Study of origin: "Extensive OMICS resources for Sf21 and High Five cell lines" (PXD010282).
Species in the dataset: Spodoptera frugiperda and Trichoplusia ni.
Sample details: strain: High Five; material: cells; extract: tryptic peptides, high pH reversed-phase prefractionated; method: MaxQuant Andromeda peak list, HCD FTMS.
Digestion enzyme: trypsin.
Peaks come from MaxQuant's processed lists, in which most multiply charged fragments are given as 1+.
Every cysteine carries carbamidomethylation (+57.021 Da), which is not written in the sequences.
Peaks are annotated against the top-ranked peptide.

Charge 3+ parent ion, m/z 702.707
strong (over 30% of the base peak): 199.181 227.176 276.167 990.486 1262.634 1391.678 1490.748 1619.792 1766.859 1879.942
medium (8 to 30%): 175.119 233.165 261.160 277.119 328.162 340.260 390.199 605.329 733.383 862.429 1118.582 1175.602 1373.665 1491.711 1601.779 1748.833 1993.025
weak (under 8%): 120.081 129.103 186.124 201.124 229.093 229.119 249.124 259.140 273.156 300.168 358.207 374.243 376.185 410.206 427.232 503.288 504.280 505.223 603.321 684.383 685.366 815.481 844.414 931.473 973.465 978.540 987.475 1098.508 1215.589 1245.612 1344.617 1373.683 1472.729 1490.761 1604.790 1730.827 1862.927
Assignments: 120.08: F immonium, 175.12: y(1)+, 186.12: GK internal, 199.18: a(2)+, 201.12: EV-CO internal, 227.18: b(2)+, 229.12: EV internal, 233.17: IF-CO internal, 249.12: FE-CO internal, 259.14: y(2)-NH3+, 261.16: IF internal, 273.16: SGK internal, 276.17: y(2)+, 277.12: FE internal, 340.26: b(3)+, 374.24: LIF internal, 376.19: FEV internal, 503.29: LIFE internal, 504.28: y(4)+, 605.33: y(5)+, 733.38: y(6)+, 844.41: y(7)-H2O+, 862.43: y(7)+, 931.47: y(16)-H2O++, 973.47: y(8)-NH3+, 990.49: y(8)+, 1118.58: y(9)+, 1175.60: y(10)+, 1245.61: y(11)-NH3+, 1262.63: y(11)+, 1373.67: y(12)-H2O+, 1391.68: y(12)+, 1472.73: y(13)-H2O+, 1490.75: y(13)+, 1601.78: y(14)-H2O+, 1619.79: y(14)+, 1748.83: y(15)-H2O+, 1766.86: y(15)+, 1862.93: y(16)-NH3+, 1879.94: y(16)+, 1993.03: y(17)+
Sequences that fit:
#1 ILIFEVESGKQEQTLDTR - 99%
Modifications: none | Elemental formula: C92H152N24O32 | Calculated mass: 2105.1004 Da | Backbone bonds with an ion: 16 of 17